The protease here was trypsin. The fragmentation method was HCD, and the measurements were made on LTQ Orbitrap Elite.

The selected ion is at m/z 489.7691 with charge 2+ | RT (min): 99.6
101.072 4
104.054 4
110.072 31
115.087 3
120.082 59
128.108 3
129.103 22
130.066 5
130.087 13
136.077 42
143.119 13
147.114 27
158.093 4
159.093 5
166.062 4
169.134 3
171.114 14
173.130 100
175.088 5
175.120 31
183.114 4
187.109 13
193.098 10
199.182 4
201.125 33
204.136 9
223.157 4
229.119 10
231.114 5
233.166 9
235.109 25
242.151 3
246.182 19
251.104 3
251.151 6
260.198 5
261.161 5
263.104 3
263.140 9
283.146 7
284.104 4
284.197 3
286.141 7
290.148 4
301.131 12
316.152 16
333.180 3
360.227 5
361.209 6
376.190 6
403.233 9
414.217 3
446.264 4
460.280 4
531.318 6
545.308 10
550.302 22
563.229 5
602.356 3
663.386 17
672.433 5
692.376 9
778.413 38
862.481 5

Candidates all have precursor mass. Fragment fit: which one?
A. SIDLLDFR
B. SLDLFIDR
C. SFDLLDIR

Best fit: B
Count the b and y ions that match: 6 for A, 8 for B and 3 for C.

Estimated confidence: 99%
Identified fragments:
120.082,immonium F
158.093,y1-NH3
173.130,a2
175.120,y1
183.114,b2-H2O
201.125,b2
229.119,int LD
233.166,int LF-CO
261.161,int LF
290.148,y2
316.152,b3
376.190,int DLF
403.233,y3
550.302,y4
663.386,y5
778.413,y6